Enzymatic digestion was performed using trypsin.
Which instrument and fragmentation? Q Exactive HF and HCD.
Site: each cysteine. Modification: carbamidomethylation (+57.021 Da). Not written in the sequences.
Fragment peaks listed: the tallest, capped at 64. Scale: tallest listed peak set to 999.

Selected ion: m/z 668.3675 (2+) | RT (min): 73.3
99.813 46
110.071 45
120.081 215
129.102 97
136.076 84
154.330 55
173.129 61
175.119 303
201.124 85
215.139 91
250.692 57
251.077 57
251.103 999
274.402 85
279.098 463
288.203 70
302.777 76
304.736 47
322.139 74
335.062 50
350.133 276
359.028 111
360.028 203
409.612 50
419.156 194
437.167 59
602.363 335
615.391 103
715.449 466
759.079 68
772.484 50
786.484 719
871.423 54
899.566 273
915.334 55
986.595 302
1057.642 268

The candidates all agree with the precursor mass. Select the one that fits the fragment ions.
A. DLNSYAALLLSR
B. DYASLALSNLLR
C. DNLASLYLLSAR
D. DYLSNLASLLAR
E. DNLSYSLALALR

The answer is B. Matched b and y fragment ions: 1 for A, 11 for B, 1 for C, 3 for D and 2 for E.

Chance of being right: 99%
Peaks accounted for:
mz,ion
251.103,a2
786.484,y7
715.449,y6
279.098,b2
602.363,y5
175.119,y1
986.595,y9
350.133,b3
899.566,y8
1057.642,y10
419.156,b4-H2O
201.124,int SL
136.076,imm Y
322.139,a3
288.203,y2
173.129,int SL-CO
437.167,b4